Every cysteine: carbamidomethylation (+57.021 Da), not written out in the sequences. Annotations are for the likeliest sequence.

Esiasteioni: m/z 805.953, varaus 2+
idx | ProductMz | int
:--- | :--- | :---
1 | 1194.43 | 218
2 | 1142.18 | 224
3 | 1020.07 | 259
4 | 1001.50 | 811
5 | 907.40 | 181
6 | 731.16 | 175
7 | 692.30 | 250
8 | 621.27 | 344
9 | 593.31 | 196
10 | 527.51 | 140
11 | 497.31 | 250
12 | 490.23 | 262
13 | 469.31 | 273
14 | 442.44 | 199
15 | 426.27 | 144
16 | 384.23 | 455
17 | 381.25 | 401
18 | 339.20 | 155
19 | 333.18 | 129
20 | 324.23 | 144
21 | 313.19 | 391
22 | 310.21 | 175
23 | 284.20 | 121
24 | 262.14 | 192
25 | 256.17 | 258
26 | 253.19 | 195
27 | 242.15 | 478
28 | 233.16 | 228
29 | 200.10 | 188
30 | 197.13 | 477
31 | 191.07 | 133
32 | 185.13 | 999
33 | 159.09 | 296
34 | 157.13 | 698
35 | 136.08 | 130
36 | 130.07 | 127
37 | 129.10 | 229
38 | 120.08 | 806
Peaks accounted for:
* 490.23 = y5
* 621.27 = y6
* 692.30 = y7
* 185.13 = b2
* 256.17 = b3
* 384.23 = b5
* 497.31 = b6
* 129.10 = y1-H2O
* 157.13 = a2
* 469.31 = a6
* 200.10 = int. AAG
* 242.15 = int. AGI
* 284.20 = int. GIL
* 313.19 = int. LAAG
* 324.23 = int. ILP
* 381.25 = int. GILP
Assignment: ALAAGILPVIAMGNDGK [98%]
Elemental formula: C71H123N19O21S | Calculated monoisotopic mass: 1609.8862 Da | Bonds covered: 7 of 16 | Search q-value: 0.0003 | Observed mass: 1609.891 Da | Order not fixed by the main ion series: A1-L2, A4-G5, L7-I10, G13-K17

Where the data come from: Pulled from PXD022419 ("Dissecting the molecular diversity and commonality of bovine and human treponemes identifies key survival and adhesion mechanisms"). Sample details: material: cell pellet. The protease used was trypsin. Mass spectrometer used: Q Exactive.